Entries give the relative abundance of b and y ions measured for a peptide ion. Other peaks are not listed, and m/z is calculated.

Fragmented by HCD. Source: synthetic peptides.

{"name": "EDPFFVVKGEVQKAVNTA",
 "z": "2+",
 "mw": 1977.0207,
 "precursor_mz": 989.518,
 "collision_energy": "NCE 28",
 "peakList": [[191.1026, 3, "y2"], [245.0768, 5, "b2"], [305.1456, 8, "y3"], [342.1296, 6, "b3"], [404.2140, 3, "y4"], [475.2511, 5, "y5"], [489.1980, 12, "b4"], [572.8196, 1, "y11++"], [603.3461, 14, "y6"], [622.3539, 2, "y12++"], [636.2664, 30, "b5"], [671.8881, 1, "y13++"], [688.3483, 1, "b12++"], [731.4046, 8, "y7"], [735.3348, 42, "b6"], [745.4223, 8, "y14++"], [752.3958, 4, "b13++"], [787.9143, 23, "b14++"], [818.9565, 1, "y15++"], [830.4730, 7, "y8"], [834.4033, 22, "b7"], [837.4485, 23, "b15++"], [867.4828, 100, "y16++"], [894.4700, 17, "b16++"], [924.9963, 3, "y17++"], [944.9938, 9, "b17++"], [959.5156, 3, "y9"], [962.4982, 3, "b8"], [1016.5371, 29, "y10"], [1019.5197, 4, "b9"], [1144.6321, 22, "y11"], [1148.5623, 6, "b10"], [1243.7004, 20, "y12"], [1247.6306, 7, "b11"], [1342.7689, 9, "y13"], [1375.6892, 5, "b12"], [1489.8373, 4, "y14"], [1503.7842, 6, "b13"], [1574.8213, 3, "b14"], [1673.8898, 3, "b15"]]}

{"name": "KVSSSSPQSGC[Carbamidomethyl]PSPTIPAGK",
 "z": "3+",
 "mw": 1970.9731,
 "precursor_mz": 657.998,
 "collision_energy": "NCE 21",
 "peakList": [[147.1128, 1, "y1"], [204.1343, 2, "y2"], [228.1707, 2, "b2"], [275.1714, 1, "y3"], [315.2027, 2, "b3"], [337.1794, 1, "b7++"], [342.2080, 11, "y7++"], [372.2242, 62, "y4"], [401.2087, 3, "b8++"], [402.2347, 1, "b4"], [434.2504, 87, "y9++"], [444.7247, 7, "b9++"], [473.2354, 6, "b10++"], [485.3082, 2, "y5"], [489.2667, 3, "b5"], [514.2657, 13, "y10++"], [542.7764, 2, "y11++"], [553.2507, 42, "b11++"], [576.2988, 14, "b6"], [586.2924, 4, "y12++"], [601.7772, 2, "b12++"], [645.2932, 13, "b13++"], [650.3217, 1, "y13++"], [673.3515, 1, "b7"], [683.4086, 31, "y7"], [698.8481, 9, "y14++"], [742.3641, 3, "y15++"], [744.3434, 5, "b15++"], [770.4407, 6, "y8"], [785.8801, 1, "y16++"], [800.8854, 20, "b16++"], [801.4101, 25, "b8"], [829.3961, 1, "y17++"], [867.4935, 100, "y9"], [872.9122, 1, "y18++"], [884.9304, 1, "b18++"], [888.4421, 5, "b9"], [945.4636, 11, "b10"], [1027.5240, 4, "y10"], [1084.5455, 3, "y11"], [1105.4943, 36, "b11"], [1171.5776, 4, "y12"], [1289.5791, 4, "b13"]]}

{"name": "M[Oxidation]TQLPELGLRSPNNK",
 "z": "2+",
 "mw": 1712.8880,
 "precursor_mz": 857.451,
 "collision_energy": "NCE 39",
 "peakList": [[147.1128, 8, "y1"], [249.0903, 57, "b2"], [261.1557, 9, "y2"], [375.1987, 5, "y3"], [377.1489, 69, "b3"], [472.2514, 15, "y4"], [490.2330, 5, "b4"], [499.7907, 1, "y9++"], [559.2834, 11, "y5"], [587.2858, 2, "b5"], [612.8384, 6, "y11++"], [715.3846, 7, "y6"], [828.4686, 4, "y7"], [885.4901, 21, "y8"], [998.5742, 21, "y9"], [1127.6167, 8, "y10"], [1224.6696, 100, "y11"], [1337.7535, 12, "y12"], [1465.8121, 3, "y13"]]}

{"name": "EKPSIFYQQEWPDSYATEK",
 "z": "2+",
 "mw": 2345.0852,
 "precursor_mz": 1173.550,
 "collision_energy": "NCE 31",
 "peakList": [[147.1128, 15, "y1"], [258.1448, 28, "b2"], [276.1554, 14, "y2"], [377.2031, 30, "y3"], [442.2296, 4, "b4"], [448.2402, 27, "y4"], [555.3137, 9, "b5"], [611.3035, 14, "y5"], [698.3356, 34, "y6"], [702.3821, 6, "b6"], [813.3625, 6, "y7"], [865.4454, 10, "b7"], [910.4153, 100, "y8"], [1044.9811, 5, "y17++"], [1096.4945, 35, "y9"], [1225.5371, 14, "y10"], [1250.6052, 4, "b10"], [1353.5957, 9, "y11"], [1436.6844, 6, "b11"], [1481.6543, 8, "y12"], [1644.7177, 7, "y13"], [1791.7860, 7, "y14"]]}

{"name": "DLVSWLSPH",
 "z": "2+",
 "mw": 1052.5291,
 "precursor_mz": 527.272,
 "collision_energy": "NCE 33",
 "peakList": [[156.0768, 43, "y1"], [229.1183, 91, "b2"], [253.1295, 100, "y2"], [320.1661, 4, "y5++"], [328.1867, 15, "b3"], [340.1616, 33, "y3"], [363.6821, 1, "y6++"], [413.2163, 1, "y7++"], [415.2187, 5, "b4"], [453.2456, 19, "y4"], [469.7584, 1, "y8++"], [601.2980, 1, "b5"], [639.3250, 15, "y5"], [726.3569, 45, "y6"], [825.4254, 14, "y7"]]}